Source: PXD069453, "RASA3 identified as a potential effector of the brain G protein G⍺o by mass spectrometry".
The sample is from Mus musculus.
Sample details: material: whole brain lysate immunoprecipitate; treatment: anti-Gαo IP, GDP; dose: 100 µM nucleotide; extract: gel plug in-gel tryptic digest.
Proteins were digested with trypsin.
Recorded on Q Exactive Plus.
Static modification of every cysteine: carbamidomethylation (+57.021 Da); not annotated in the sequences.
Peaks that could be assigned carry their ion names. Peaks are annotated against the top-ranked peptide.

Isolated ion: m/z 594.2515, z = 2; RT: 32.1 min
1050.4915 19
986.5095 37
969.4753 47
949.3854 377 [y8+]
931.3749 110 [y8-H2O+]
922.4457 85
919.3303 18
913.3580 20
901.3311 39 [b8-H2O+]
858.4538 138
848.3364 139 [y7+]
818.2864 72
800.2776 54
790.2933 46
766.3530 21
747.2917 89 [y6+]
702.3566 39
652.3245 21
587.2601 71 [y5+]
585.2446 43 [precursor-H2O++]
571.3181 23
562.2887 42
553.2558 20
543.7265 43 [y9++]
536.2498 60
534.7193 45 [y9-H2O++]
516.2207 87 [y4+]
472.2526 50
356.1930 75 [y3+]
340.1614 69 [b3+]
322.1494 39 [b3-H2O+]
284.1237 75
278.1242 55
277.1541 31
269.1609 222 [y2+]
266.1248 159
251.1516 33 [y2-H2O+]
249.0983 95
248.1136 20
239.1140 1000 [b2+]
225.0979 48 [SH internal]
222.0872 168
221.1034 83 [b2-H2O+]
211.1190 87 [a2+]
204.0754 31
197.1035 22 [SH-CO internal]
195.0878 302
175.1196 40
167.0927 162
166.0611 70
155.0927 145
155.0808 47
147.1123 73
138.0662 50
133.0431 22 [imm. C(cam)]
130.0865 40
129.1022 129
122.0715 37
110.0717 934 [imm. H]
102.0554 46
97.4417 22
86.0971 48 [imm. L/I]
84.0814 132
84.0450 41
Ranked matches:
1) THTTCACSHL	0.99
Modified residues: only the fixed ones; Formula: C46H74N16O17S2; Theoretical neutral mass: 1186.4859 Da; Mass error: +2.1 ppm; Explained intensity: 57%; Bond coverage: 8 of 9; Specificity: one end was not made by the enzyme